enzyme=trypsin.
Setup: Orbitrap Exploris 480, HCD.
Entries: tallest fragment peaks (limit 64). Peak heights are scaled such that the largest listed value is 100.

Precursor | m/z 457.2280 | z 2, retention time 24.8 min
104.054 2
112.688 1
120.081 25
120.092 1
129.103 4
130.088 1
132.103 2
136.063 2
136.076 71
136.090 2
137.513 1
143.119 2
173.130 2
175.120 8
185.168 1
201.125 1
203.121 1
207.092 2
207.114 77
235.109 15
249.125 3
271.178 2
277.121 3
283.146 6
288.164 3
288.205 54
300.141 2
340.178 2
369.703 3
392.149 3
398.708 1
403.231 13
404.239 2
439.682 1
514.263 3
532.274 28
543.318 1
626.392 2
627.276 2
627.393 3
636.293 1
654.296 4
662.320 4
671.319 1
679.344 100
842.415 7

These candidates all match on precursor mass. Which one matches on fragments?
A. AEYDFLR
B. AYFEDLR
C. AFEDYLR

It's B: AYFEDLR.

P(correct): 99%
Explained peaks: imm F 120.081; imm Y 136.076; y1+ 175.120; a2+ 207.114; b2+ 235.109; internal FE-CO 249.125; y2-NH3+ 271.178; internal FE 277.121; y2+ 288.205; y5++ 340.178; internal FED 392.149; y3+ 403.231; y4-H2O+ 514.263; y4+ 532.274; y5-NH3+ 662.320; y5+ 679.344; y6+ 842.415